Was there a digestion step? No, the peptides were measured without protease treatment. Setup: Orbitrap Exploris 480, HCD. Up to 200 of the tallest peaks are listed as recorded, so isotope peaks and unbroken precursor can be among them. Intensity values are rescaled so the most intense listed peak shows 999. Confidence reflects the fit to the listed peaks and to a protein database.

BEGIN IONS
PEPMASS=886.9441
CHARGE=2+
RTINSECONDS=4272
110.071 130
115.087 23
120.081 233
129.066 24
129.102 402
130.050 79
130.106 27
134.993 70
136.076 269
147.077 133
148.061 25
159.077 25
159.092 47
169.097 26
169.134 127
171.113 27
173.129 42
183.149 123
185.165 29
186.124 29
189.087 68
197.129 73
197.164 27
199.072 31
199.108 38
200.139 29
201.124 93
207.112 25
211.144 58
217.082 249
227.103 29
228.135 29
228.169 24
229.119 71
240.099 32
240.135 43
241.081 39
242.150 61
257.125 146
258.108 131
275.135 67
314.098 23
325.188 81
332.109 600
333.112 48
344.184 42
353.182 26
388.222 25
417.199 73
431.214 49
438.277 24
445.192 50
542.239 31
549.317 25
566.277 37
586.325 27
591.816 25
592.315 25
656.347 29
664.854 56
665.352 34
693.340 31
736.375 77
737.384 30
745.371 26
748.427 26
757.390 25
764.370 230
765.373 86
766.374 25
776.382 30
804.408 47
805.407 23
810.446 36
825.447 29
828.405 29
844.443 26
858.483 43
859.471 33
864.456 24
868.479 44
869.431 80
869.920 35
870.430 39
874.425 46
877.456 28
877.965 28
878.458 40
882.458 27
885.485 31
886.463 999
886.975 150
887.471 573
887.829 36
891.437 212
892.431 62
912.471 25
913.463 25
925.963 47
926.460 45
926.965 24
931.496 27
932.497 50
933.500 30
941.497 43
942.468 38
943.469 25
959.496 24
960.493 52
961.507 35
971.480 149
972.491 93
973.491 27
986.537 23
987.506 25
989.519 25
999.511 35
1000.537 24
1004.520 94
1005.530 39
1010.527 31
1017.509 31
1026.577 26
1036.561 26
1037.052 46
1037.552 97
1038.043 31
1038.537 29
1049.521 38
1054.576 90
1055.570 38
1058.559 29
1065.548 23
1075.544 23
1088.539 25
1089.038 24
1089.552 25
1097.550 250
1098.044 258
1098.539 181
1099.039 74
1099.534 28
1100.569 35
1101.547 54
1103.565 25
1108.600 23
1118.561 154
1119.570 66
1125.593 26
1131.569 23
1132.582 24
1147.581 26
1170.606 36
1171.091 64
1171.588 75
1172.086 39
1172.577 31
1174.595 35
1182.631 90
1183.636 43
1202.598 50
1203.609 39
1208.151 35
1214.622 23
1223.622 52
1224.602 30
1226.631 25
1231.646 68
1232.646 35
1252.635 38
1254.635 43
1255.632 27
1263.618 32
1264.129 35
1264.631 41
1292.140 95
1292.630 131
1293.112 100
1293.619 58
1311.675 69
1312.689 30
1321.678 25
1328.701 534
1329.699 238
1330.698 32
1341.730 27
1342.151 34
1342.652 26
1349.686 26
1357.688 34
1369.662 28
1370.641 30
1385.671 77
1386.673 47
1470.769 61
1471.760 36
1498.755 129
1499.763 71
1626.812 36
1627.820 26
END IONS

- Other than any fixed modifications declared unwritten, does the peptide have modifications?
  No modifications to list.

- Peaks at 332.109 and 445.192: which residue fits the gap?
  A gap of 113.083 fits leucine or isoleucine (L/I), residue mass 113.084.

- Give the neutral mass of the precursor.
  Multiplying (m/z − 1.00728) by 2 gives a neutral mass of 1771.874 Da.

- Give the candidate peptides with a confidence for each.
  SEDLPLNISREMLQQ
Conf.: secure

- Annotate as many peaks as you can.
  y1-H2O at 129.066; y1-NH3 at 130.050; y1 at 147.077; a2 at 189.087; b2-H2O at 199.072; b2 at 217.082; y2-H2O at 257.125; y2-NH3 at 258.108; y2 at 275.135; b3-H2O at 314.098; internal PLN at 325.188; b3 at 332.109; b3 isotope at 333.112; y3 at 388.222; a4 at 417.199; b4 at 445.192; y11-NH3^2+ at 656.347; y11^2+ at 664.854; y11^2+ isotope at 665.352; b12^2+ at 693.340; y6 at 804.408; y6 isotope at 805.407; b8 at 882.458; y7 at 891.437; y8 at 1004.520; y8 isotope at 1005.530; y9 at 1118.561; y9 isotope at 1119.570; b10 at 1125.593; y10-NH3 at 1214.622; a11 at 1226.631; y10 at 1231.646; y10 isotope at 1232.646; b11 at 1254.635; b11 isotope at 1255.632; y11-NH3 at 1311.675; y11-NH3 isotope at 1312.689; y11 at 1328.701; y11 isotope at 1329.699; y11 2nd isotope at 1330.698; a12 at 1357.688; b12 at 1385.671; b12 isotope at 1386.673; a13 at 1470.769; a13 isotope at 1471.760; b13 at 1498.755; b13 isotope at 1499.763; b14 at 1626.812; b14 isotope at 1627.820

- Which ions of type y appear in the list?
  y1, y2, y3, y6, y7, y8, y9, y10 and y11.